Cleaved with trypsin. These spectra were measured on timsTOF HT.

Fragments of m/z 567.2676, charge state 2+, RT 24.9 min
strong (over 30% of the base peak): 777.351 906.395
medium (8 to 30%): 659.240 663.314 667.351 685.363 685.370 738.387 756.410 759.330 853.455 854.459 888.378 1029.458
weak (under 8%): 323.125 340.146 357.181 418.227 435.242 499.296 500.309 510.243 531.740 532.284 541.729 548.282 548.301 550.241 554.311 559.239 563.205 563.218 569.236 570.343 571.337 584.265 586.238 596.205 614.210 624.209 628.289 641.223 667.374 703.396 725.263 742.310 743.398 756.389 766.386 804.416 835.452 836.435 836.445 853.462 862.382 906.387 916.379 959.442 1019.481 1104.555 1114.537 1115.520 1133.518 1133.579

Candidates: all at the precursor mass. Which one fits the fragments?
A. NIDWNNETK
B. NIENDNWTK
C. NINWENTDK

(B)
Matched b and y ions: 3 for A, 7 for B and 3 for C.

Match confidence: 98%
Fragment ions: y4 = 548.282, y5 = 663.314, y6 = 777.351, y7 = 906.395, y8 = 1019.481, y8++ = 510.243, b3 = 357.181, y7-H2O = 888.378, b3-NH3 = 340.146, precursor = 1133.518